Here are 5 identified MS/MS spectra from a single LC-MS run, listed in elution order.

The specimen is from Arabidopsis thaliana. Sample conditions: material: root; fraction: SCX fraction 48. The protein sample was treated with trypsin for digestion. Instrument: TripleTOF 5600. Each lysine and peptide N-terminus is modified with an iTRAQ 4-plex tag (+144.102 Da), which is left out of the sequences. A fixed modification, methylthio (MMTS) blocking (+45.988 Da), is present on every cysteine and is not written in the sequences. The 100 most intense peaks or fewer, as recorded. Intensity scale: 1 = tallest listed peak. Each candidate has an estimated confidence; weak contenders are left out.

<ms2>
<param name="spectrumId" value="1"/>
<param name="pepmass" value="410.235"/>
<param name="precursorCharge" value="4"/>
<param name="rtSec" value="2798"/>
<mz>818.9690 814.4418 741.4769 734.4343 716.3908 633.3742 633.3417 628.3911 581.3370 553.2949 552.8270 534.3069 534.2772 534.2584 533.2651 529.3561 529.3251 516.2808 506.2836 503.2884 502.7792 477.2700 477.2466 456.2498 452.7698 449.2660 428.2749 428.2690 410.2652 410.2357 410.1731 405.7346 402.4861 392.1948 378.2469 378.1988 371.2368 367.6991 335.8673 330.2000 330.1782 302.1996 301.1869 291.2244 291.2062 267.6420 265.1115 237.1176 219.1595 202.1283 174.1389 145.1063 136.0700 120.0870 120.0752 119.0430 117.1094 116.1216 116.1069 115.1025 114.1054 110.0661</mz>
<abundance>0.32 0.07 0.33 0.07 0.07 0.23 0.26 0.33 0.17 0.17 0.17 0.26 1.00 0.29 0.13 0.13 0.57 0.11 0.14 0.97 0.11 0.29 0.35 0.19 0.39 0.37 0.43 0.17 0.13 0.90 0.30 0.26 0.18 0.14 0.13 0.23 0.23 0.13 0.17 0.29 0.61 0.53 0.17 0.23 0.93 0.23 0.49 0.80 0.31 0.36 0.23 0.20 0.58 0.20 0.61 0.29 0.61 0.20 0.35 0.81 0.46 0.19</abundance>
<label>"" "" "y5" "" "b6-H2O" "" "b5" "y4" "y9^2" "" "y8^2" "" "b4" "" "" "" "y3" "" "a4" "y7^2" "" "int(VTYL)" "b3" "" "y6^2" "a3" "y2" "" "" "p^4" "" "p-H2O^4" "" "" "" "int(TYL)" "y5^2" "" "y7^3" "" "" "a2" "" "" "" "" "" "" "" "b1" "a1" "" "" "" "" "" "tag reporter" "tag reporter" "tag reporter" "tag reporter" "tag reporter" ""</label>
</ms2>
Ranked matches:
* GQFGVTYLVTHK: 0.99
Chemical formula: C71[13C]6H120N18[15N]2O19 | Theoretical neutral mass: 1636.9181 Da | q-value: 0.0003

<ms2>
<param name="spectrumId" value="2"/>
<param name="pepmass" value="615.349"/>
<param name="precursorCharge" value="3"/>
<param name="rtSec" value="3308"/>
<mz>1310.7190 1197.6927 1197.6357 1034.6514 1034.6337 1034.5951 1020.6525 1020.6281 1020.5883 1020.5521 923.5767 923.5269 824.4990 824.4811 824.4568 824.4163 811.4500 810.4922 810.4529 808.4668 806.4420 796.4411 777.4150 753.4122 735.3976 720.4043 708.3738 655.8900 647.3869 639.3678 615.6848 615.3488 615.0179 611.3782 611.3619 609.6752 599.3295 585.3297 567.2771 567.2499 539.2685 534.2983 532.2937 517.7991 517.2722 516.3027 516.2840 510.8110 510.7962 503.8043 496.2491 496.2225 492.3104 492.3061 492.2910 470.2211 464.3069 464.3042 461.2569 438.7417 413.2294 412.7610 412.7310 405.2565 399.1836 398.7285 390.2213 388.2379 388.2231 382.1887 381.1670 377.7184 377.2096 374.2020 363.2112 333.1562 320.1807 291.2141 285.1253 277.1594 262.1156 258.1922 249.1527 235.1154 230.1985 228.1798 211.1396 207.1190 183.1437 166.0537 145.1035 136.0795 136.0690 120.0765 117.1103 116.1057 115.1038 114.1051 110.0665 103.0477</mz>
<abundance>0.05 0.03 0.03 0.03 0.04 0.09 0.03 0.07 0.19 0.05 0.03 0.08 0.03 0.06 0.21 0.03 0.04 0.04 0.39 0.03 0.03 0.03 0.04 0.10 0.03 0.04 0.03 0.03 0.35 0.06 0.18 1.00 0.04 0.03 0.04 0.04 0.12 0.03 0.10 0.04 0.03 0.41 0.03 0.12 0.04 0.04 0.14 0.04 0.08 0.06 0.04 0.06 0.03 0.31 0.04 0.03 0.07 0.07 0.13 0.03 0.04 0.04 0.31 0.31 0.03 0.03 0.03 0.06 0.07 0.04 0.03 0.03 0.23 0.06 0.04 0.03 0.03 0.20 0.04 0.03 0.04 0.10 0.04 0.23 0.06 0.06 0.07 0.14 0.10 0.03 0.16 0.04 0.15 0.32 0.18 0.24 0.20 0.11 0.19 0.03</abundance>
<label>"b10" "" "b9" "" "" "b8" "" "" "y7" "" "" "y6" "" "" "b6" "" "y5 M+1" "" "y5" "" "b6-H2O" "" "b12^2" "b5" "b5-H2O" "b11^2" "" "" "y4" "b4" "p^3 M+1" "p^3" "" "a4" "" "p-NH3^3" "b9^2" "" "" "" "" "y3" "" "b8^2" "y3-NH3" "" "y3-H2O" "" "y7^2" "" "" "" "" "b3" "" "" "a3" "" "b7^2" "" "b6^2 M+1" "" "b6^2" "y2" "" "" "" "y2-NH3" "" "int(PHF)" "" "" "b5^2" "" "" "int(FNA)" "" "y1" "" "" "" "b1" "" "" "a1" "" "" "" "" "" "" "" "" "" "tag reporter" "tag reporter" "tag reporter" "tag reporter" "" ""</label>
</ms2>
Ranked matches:
* IPHFNAPIYLENK: 0.99
Chemical formula: C82[13C]6H134N20[15N]2O21 | Theoretical neutral mass: 1843.0236 Da | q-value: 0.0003

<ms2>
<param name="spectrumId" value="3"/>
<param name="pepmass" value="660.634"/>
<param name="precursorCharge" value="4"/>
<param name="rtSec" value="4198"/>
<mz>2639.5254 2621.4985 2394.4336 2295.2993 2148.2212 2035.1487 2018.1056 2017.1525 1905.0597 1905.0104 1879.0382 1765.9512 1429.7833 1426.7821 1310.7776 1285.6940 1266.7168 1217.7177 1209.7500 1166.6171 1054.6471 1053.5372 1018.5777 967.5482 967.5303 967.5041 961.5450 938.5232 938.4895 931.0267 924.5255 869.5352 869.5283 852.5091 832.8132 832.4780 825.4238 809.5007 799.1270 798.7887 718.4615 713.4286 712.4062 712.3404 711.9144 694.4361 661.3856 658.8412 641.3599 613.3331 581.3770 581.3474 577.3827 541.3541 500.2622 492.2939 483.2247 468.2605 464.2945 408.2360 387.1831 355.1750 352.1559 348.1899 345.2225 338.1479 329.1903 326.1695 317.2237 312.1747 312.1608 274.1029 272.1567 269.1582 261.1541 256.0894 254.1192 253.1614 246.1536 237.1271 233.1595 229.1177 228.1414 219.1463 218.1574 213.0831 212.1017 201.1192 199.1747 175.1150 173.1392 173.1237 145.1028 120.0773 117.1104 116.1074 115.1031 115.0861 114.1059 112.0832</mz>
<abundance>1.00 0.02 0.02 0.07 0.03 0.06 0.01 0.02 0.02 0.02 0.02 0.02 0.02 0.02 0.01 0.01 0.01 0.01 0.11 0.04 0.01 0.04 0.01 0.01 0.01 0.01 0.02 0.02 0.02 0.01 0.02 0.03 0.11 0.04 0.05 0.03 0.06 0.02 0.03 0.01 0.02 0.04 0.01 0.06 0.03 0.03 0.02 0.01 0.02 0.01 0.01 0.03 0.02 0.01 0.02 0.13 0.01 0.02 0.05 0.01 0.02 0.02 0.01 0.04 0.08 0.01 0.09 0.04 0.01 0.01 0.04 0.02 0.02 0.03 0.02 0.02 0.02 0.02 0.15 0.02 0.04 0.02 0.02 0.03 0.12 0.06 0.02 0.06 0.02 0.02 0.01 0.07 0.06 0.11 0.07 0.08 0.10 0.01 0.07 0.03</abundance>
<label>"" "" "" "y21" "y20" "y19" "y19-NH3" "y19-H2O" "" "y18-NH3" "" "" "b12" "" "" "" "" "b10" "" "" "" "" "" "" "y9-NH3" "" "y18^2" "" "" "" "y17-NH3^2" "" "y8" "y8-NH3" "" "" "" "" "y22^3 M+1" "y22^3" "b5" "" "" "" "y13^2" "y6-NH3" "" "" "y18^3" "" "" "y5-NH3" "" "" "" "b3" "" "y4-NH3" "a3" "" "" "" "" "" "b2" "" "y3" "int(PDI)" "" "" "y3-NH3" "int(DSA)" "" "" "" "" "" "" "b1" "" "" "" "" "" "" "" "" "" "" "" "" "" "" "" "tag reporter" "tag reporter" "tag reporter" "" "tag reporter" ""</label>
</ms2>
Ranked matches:
* TVFIIGATNRPDIIDSALLRPGR: 0.99
Chemical formula: C115[13C]3H199N34[15N]O33 | Theoretical neutral mass: 2638.5041 Da | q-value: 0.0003

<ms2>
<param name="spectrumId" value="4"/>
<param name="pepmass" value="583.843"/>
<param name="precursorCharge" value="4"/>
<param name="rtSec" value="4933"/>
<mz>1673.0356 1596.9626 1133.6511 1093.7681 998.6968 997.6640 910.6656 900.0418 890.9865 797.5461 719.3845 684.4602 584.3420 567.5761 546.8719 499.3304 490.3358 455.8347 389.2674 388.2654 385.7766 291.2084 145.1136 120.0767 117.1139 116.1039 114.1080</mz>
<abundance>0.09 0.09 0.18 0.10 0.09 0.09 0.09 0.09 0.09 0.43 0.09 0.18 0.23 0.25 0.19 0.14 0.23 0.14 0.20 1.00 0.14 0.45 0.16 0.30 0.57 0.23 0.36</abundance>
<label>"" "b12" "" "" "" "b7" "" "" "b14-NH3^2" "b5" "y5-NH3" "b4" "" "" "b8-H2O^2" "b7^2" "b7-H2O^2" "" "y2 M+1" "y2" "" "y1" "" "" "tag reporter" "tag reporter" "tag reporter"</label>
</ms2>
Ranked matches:
* KPIGLLSLLDEESNFPK: 0.90
Chemical formula: C99[13C]9H178N23[15N]3O30 | Theoretical neutral mass: 2331.3415 Da | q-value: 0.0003

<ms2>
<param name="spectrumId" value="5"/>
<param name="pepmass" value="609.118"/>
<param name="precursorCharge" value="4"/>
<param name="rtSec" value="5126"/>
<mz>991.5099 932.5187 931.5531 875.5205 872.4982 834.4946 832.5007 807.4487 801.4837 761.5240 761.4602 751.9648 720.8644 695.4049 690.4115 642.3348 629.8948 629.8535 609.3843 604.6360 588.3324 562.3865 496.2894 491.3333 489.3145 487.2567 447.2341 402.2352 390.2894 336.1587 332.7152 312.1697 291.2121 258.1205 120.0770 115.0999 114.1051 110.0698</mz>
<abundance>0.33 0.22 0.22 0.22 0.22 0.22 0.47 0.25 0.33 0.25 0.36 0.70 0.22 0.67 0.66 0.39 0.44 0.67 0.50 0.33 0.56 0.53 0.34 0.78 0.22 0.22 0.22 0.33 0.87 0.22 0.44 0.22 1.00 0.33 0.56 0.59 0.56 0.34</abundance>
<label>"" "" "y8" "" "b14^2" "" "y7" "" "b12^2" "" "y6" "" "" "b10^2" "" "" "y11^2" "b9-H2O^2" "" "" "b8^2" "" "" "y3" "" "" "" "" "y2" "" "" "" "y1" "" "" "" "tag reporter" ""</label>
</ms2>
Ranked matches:
* KQFPSDLATILVAAQATVK: 0.90
Chemical formula: C103[13C]9H189N26[15N]3O30 | Theoretical neutral mass: 2432.4368 Da | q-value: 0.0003